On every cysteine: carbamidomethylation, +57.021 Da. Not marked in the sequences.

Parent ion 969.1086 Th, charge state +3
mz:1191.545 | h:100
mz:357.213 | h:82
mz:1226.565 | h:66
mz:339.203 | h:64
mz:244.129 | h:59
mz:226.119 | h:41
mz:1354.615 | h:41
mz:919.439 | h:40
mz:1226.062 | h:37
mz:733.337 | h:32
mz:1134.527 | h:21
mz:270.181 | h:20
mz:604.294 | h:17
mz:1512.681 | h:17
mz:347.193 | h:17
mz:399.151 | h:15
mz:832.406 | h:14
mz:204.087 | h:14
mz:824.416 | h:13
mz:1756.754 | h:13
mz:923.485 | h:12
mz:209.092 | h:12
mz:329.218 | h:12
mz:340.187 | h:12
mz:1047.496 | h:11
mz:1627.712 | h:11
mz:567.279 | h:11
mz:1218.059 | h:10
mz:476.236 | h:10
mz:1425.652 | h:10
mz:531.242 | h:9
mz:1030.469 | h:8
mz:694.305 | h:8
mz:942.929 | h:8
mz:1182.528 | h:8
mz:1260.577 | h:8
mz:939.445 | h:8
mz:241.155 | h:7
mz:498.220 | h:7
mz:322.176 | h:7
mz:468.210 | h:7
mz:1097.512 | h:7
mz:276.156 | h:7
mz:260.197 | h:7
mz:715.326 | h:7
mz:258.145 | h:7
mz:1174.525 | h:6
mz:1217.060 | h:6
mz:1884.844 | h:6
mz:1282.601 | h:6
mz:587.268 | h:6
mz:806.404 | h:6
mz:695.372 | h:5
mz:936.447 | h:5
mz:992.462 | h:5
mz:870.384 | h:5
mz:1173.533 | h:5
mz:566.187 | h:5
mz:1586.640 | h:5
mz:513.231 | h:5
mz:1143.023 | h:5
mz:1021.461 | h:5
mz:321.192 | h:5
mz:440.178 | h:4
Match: DKLPS[Phospho]TAEVKEDSAYGSQSVEQEAEK (0.75); else DKLPST[Phospho]AEVKEDSAYGSQSVEQEAEK (0.25)
Too few site-determining ions to place the modification firmly.
Protein: Nuclear factor NF-kappa-B p100 subunit (NFKB2, Q00653); Position in protein: 854-879; Organism: Homo sapiens; Neutral mass: 2904.304 Da
Annotation for the leading candidate:
mz:1191.545 | h:100 | ion:y11
mz:357.213 | h:82 | ion:b3
mz:1226.565 | h:66 | ion:y23-98^2 isotope
mz:339.203 | h:64 | ion:b3-18
mz:244.129 | h:59 | ion:b2
mz:226.119 | h:41 | ion:b2-18
mz:1354.615 | h:41 | ion:y12
mz:919.439 | h:40 | ion:y8
mz:1226.062 | h:37 | ion:y23-98^2
mz:733.337 | h:32 | ion:y6
mz:1134.527 | h:21 | ion:y10
mz:270.181 | h:20 | ion:?
mz:604.294 | h:17 | ion:y5
mz:1512.681 | h:17 | ion:y14
mz:347.193 | h:17 | ion:y3
mz:399.151 | h:15 | ion:?
mz:832.406 | h:14 | ion:y7
mz:204.087 | h:14 | ion:?
mz:824.416 | h:13 | ion:b8-98
mz:1756.754 | h:13 | ion:y16
mz:923.485 | h:12 | ion:b9-98
mz:209.092 | h:12 | ion:?
mz:329.218 | h:12 | ion:a3
mz:340.187 | h:12 | ion:b3-17
mz:1047.496 | h:11 | ion:y9
mz:1627.712 | h:11 | ion:y15
mz:567.279 | h:11 | ion:?
mz:1218.059 | h:10 | ion:?
mz:476.236 | h:10 | ion:y4
mz:1425.652 | h:10 | ion:y13
mz:531.242 | h:9 | ion:?
mz:1030.469 | h:8 | ion:y9-17
mz:694.305 | h:8 | ion:?
mz:942.929 | h:8 | ion:y17^2
mz:1182.528 | h:8 | ion:?
mz:1260.577 | h:8 | ion:b11-18
mz:939.445 | h:8 | ion:?
mz:241.155 | h:7 | ion:?
mz:498.220 | h:7 | ion:?
mz:322.176 | h:7 | ion:?
mz:468.210 | h:7 | ion:?
mz:1097.512 | h:7 | ion:?
mz:276.156 | h:7 | ion:y2
mz:260.197 | h:7 | ion:?
mz:715.326 | h:7 | ion:y6-18
mz:258.145 | h:7 | ion:y2-18
mz:1174.525 | h:6 | ion:y11-17
mz:1217.060 | h:6 | ion:?
mz:1884.844 | h:6 | ion:y17
mz:1282.601 | h:6 | ion:y24-98^2
mz:587.268 | h:6 | ion:y5-17
mz:806.404 | h:6 | ion:?
mz:695.372 | h:5 | ion:b7-98
mz:936.447 | h:5 | ion:parent-98^3
mz:992.462 | h:5 | ion:y18^2
mz:870.384 | h:5 | ion:?
mz:1173.533 | h:5 | ion:y11-18
mz:566.187 | h:5 | ion:PS[Phospho]TAE internal
mz:1586.640 | h:5 | ion:?
mz:513.231 | h:5 | ion:?
mz:1143.023 | h:5 | ion:y21^2
mz:1021.461 | h:5 | ion:b9
mz:321.192 | h:5 | ion:?
mz:440.178 | h:4 | ion:?

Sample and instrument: This one is from Homo sapiens. Sample conditions: strain: U2OS; material: cells; genotype: stable HA-RelA expression; treatment: vehicle (DMSO); dose: 0.1% DMSO; time: 120 min; medium: DMEM with 10% FBS; extract: anti-HA RelA immunoprecipitation, TiO2 phosphopeptide enrichment. enzyme=trypsin. Instrument: Q Exactive HF (fragmentation by HCD).